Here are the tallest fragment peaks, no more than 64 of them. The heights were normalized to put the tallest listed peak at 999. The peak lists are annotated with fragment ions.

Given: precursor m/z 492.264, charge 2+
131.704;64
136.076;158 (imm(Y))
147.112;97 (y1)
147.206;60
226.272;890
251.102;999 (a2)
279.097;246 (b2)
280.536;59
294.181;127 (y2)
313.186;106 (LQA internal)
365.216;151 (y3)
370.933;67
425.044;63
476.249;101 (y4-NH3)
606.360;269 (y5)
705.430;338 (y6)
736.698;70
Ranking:
* DYVLQAFK [firm]
Elemental formula: C47H70N10O13 | Theoretical neutral mass: 982.5124 Da | Explained intensity: 67% | Backbone bonds with an ion: 5 of 7 | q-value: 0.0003 | Taxon: Chlamydomonas reinhardtii

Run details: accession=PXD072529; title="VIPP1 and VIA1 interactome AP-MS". The study's record names Synechocystis sp. PCC 6803 and Chlamydomonas reinhardtii. Conditions of this sample: extract: co-immunoprecipitation eluate, in-gel trypsin digest. Proteins were digested with trypsin. MS2 fragmentation method: HCD.